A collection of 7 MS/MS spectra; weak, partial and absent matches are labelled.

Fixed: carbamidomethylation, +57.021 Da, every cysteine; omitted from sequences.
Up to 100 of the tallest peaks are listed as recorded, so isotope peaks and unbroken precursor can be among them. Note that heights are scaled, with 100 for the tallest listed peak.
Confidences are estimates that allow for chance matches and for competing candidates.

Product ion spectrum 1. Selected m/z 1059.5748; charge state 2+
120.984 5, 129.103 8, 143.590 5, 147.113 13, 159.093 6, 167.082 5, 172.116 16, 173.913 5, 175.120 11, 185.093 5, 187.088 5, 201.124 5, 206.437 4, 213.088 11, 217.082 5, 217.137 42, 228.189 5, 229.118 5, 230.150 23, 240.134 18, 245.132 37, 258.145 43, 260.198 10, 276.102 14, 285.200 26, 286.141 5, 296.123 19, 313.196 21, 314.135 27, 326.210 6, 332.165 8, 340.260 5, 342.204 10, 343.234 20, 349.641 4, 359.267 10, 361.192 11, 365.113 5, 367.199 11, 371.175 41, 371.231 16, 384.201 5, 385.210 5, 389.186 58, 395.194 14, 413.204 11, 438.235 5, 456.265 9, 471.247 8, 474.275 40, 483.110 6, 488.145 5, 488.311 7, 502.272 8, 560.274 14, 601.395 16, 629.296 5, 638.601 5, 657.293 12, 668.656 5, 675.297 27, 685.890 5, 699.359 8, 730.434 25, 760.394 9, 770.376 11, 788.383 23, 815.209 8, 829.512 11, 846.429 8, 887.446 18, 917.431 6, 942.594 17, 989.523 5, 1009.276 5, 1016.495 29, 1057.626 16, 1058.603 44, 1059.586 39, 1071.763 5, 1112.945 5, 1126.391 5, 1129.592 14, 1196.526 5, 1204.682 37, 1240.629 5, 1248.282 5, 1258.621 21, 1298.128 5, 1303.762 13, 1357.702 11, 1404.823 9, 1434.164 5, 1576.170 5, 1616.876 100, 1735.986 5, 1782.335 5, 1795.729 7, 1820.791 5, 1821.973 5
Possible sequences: {"MLSGIPDTVFDLVELEVLK": "near certain"}
Theoretical neutral mass: 2117.1330 Da | Cleavages seen: 16 of 18 | Stretches of unproven order: M1-L2, P6-D7
Marked peaks:
mz,ion
129.103,y1-H2O
147.113,y1
217.137,a2
240.134,internal LSG-H2O
245.132,b2
258.145,internal LSG
260.198,y2
296.123,internal PDT-H2O
314.135,internal PDT
332.165,b3
342.204,internal LVE
359.267,y3
361.192,a4
371.175,b4-H2O
371.231,internal LSGI
389.186,b4
413.204,internal PDTV
471.247,internal VELE
474.275,a5
488.311,y4
502.272,b5
560.274,internal PDTVF
601.395,y5
675.297,internal PDTVFD
730.434,y6
829.512,y7
942.594,y8
1057.626,y9
1204.682,y10
1303.762,y11
1404.823,y12
1616.876,y14

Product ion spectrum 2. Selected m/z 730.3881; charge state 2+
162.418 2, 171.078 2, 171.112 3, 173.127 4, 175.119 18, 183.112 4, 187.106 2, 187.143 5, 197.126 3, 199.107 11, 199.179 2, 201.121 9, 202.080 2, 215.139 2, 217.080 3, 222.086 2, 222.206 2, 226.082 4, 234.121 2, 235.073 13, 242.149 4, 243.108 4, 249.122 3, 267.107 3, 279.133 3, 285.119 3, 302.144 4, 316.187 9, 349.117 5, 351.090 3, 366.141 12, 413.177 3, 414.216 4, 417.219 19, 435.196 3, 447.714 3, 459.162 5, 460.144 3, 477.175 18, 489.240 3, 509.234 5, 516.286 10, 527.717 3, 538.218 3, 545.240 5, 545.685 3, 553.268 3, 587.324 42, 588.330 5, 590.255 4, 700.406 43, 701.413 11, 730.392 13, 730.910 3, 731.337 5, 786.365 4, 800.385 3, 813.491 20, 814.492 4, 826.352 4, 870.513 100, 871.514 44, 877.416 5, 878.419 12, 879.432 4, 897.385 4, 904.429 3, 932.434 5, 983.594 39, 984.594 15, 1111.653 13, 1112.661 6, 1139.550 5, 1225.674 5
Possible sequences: {"M(ox)SNQLGLLAVNQR": "near certain"}
Theoretical neutral mass: 1458.7613 Da | Cleavages seen: 10 of 12 | Stretches of unproven order: M1-S2, N11-Q12
Marked peaks:
mz,ion
171.078,b2-CH4SO
171.112,internal LG
175.119,y1
202.080,internal SN
235.073,b2
242.149,internal QL
243.108,internal NQ
285.119,b3-CH4SO
349.117,b3
413.177,b4-CH4SO
417.219,y3
459.162,b4-H2O
460.144,b4-NH3
477.175,b4
516.286,y4
587.324,y5
588.330,y5 isotope
590.255,b5
700.406,y6
701.413,y6 isotope
813.491,y7
814.492,y7 isotope
870.513,y8
871.514,y8 isotope
983.594,y9
984.594,y9 isotope
1111.653,y10
1112.661,y10 isotope

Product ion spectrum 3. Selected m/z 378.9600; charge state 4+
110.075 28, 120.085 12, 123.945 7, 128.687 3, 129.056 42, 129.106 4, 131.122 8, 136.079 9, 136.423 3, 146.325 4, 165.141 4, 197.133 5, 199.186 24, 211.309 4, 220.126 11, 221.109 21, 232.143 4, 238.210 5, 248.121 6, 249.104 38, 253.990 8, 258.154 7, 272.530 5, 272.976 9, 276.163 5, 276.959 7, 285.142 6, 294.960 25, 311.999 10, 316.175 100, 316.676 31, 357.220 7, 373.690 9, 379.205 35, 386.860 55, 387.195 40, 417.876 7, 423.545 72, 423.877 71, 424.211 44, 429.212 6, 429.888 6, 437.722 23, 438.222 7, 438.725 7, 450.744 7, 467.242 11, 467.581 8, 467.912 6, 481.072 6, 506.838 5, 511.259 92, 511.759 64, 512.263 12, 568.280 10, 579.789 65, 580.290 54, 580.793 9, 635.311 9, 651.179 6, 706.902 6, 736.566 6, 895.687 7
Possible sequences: {"LIQHFENELLEK": "likely"}
Marked peaks:
mz,ion
379.205,internal IQH
386.860,y9(3+)
387.195,y9(3+) isotope
429.212,y7-NH3(2+)
437.722,y7(2+)
438.222,y7(2+) isotope
438.725,y7(2+) 2nd isotope
467.242,y11(3+)
467.581,y11(3+) isotope
467.912,y11(3+) 2nd isotope
511.259,y8(2+)
511.759,y8(2+) isotope
512.263,y8(2+) 2nd isotope
579.789,y9(2+)
580.290,y9(2+) isotope
580.793,y9(2+) 2nd isotope
635.311,y10-NH3(2+)

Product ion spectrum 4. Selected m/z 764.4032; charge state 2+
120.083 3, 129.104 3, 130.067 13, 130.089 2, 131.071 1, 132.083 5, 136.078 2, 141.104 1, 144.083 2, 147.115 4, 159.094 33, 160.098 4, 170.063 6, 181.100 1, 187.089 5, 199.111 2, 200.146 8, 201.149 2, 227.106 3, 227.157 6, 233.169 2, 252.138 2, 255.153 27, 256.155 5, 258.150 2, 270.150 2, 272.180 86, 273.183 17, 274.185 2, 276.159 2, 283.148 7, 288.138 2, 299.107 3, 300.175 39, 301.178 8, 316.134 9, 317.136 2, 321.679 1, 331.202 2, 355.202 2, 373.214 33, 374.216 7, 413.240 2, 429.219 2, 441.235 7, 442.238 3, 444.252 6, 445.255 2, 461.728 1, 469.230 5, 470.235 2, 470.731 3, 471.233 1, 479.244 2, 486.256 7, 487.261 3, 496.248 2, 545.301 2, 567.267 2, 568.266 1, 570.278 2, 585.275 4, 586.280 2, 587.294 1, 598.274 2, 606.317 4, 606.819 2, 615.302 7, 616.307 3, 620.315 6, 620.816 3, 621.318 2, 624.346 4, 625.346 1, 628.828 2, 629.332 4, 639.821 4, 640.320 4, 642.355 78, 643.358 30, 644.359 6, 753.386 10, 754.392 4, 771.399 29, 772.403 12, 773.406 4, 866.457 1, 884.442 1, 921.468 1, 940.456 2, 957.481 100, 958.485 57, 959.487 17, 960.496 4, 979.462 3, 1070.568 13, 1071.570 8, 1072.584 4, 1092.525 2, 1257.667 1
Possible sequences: {"(ac)-TKWLWEPTAPEK": "very likely", "TK(ac)WLWEPTAPEK": "long shot"}
The doubt is over which residue is modified.
Theoretical neutral mass: 1526.7769 Da | Cleavages seen: 10 of 11 | Stretches of unproven order: T1-K2
Marked peaks for the leading candidate:
mz,ion
129.104,y1-H2O
130.089,y1-NH3
147.115,y1
159.094,imm. W
160.098,imm. W isotope
181.100,internal PT-H2O
199.111,internal PT
227.106,internal EP
252.138,internal PTA-H2O
258.150,y2-H2O
270.150,internal PTA
272.180,internal WL-CO
273.183,internal WL-CO isotope
274.185,internal WL-CO 2nd isotope
276.159,y2
288.138,internal WE-CO
300.175,internal WL
301.178,internal WL isotope
316.134,internal WE
317.136,internal WE isotope
321.679,y6(2+)
355.202,y3-H2O
373.214,y3
374.216,y3 isotope
429.219,internal LWE
444.252,y4
445.255,y4 isotope
470.731,y8-NH3(2+)
471.233,y8-NH3(2+) isotope
479.244,y8(2+)
486.256,internal WLW
487.261,internal WLW isotope
496.248,internal PTAPE
545.301,y5
615.302,internal WLWE
616.307,internal WLWE isotope
620.315,y10-NH3(2+)
620.816,y10-NH3(2+) isotope
621.318,y10-NH3(2+) 2nd isotope
624.346,y6-H2O
625.346,y6-H2O isotope
628.828,y10(2+)
629.332,y10(2+) isotope
642.355,y6
643.358,y6 isotope
644.359,y6 2nd isotope
753.386,y7-H2O
754.392,y7-H2O isotope
771.399,y7
772.403,y7 isotope
773.406,y7 2nd isotope
940.456,y8-NH3
957.481,y8
958.485,y8 isotope
959.487,y8 2nd isotope
960.496,y8 3rd isotope
1070.568,y9
1071.570,y9 isotope

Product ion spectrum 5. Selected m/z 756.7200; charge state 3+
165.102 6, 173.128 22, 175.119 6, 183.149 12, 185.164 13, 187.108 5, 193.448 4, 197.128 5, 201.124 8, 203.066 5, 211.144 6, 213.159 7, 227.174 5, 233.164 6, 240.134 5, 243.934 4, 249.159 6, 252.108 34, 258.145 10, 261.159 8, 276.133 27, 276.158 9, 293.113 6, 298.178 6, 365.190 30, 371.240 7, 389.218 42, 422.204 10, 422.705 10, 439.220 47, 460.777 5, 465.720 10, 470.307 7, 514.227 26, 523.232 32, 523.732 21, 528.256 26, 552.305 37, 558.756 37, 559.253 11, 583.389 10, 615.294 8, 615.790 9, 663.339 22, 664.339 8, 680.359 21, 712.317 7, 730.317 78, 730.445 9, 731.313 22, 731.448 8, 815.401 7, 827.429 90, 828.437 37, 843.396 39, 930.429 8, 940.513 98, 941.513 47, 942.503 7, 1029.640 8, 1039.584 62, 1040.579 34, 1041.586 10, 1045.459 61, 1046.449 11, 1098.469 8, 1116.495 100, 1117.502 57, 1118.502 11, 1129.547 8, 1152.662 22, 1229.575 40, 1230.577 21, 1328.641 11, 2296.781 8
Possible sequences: {"NHLYSDLSDALVIFQLYEK": "near certain"}
Theoretical neutral mass: 2267.1474 Da | Cleavages seen: 16 of 18 | Stretches of unproven order: N1-H2, E18-K19
Marked peaks:
mz,ion
173.128,internal LS-CO
185.164,internal LV-CO
201.124,internal LS
203.066,internal SD
213.159,internal LV
233.164,internal IF-CO
252.108,b2
258.145,y2-H2O
261.159,internal IF
276.133,internal FQ
276.158,y2
293.113,internal YE
365.190,b3
389.218,internal IFQ
422.204,b7(2+)
422.705,b7(2+) isotope
439.220,y3
465.720,b8(2+)
514.227,b9-H2O(2+)
523.232,b9(2+)
523.732,b9(2+) isotope
528.256,b4
552.305,y4
558.756,b10(2+)
559.253,b10(2+) isotope
615.294,b5
663.339,y5-NH3
664.339,y5-NH3 isotope
680.359,y5
730.317,b6
815.401,a7
827.429,y6
828.437,y6 isotope
843.396,b7
930.429,b8
940.513,y7
941.513,y7 isotope
1039.584,y8
1040.579,y8 isotope
1041.586,y8 2nd isotope
1045.459,b9
1098.469,b10-H2O
1116.495,b10
1117.502,b10 isotope
1118.502,b10 2nd isotope
1152.662,y9
1229.575,b11
1230.577,b11 isotope
1328.641,b12

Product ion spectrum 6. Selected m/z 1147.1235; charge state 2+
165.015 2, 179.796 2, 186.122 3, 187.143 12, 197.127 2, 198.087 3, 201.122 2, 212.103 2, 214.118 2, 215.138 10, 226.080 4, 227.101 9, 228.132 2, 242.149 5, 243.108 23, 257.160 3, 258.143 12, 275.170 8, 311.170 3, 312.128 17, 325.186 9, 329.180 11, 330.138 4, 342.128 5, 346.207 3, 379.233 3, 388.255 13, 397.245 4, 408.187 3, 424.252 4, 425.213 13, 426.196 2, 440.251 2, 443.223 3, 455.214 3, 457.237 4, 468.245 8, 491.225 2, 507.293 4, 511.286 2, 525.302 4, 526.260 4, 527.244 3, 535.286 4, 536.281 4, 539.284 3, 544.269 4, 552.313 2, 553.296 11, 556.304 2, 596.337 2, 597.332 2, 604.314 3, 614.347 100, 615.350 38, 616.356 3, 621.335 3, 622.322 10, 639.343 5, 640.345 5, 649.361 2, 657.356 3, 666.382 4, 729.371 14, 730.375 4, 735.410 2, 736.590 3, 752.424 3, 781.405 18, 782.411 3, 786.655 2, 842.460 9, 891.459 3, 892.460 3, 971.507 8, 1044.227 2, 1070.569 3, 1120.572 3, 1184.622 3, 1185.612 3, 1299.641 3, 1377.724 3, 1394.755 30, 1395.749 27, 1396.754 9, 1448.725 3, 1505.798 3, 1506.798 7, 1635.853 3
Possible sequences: {"TINQSLLQPLNVEIDPEIQK picked at isotope +1": "very likely"}
Theoretical neutral mass: 2291.2373 Da | Cleavages seen: 15 of 19 | Stretches of unproven order: T1-I2, L7-Q8, P16-E17, Q19-K20
Marked peaks:
mz,ion
186.122,internal NV-CO
187.143,a2
197.127,b2-H2O
201.122,internal SL
214.118,internal NV
215.138,b2
227.101,internal PE
228.132,internal IN
242.149,internal LQ
243.108,internal NQ
257.160,y2-H2O
258.143,y2-NH3
275.170,y2
311.170,b3-H2O
312.128,internal NQS-H2O
325.186,internal PLN
329.180,b3
330.138,internal NQS
342.128,internal DPE
388.255,y3
424.252,internal PLNV
443.223,internal INQS
455.214,internal EIDP
457.237,b4
468.245,internal PEIQ
526.260,b5-H2O
527.244,b5-NH3
544.269,b5
553.296,internal PLNVE
596.337,y5-H2O
597.332,y5-NH3
614.347,y5
615.350,y5 isotope
616.356,y5 2nd isotope
639.343,b6-H2O
640.345,b6-H2O isotope
649.361,y11(2+)
657.356,b6
666.382,internal PLNVEI
729.371,y6
730.375,y6 isotope
752.424,b7-H2O
842.460,y7
971.507,y8
1070.569,y9
1184.622,y10
1377.724,y12-NH3
1394.755,y12
1395.749,y12 isotope
1396.754,y12 2nd isotope
1505.798,y13-NH3
1506.798,y13-NH3 isotope

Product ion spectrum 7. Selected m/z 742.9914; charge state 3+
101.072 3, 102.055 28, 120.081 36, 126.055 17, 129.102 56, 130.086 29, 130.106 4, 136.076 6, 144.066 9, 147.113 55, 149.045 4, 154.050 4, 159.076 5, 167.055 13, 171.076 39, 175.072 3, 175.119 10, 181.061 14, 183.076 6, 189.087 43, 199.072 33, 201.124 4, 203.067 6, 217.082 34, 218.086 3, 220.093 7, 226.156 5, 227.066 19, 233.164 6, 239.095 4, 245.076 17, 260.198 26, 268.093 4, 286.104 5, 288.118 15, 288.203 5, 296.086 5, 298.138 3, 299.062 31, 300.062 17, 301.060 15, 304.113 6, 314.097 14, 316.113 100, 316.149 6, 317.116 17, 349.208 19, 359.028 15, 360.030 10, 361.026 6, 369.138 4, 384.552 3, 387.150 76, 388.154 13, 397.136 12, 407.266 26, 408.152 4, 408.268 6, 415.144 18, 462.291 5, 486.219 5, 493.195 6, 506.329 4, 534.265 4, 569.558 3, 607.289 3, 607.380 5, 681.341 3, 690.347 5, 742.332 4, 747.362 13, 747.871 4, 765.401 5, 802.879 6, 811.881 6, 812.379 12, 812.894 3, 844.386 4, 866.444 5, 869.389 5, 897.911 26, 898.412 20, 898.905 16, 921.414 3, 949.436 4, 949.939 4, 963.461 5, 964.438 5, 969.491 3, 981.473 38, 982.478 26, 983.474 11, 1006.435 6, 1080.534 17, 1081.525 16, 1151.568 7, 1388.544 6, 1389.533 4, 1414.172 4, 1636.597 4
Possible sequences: {"ESDTGDEDQDQERDTVFLK": "near certain"}
Theoretical neutral mass: 2225.9560 Da | Cleavages seen: 10 of 18 | Stretches of unproven order: E1-S2, D3-T4, D8-D14
Marked peaks:
mz,ion
101.072,imm. Q
102.055,a1
120.081,imm. F
129.102,y1-H2O
130.086,y1-NH3
130.106,y1-H2O isotope
147.113,y1
189.087,a2
199.072,b2-H2O
217.082,b2
218.086,b2 isotope
260.198,y2
298.138,internal DTV-H2O
304.113,a3
314.097,b3-H2O
316.149,internal DTV
407.266,y3
408.268,y3 isotope
415.144,b4-H2O
506.329,y4
607.380,y5
681.341,y11-NH3(2+)
747.362,y12(2+)
747.871,y12(2+) isotope
802.879,y13-H2O(2+)
811.881,y13(2+)
869.389,y14(2+)
897.911,y15(2+)
898.412,y15(2+) isotope

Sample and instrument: The sample was prepared from Homo sapiens. Fragmentation by HCD.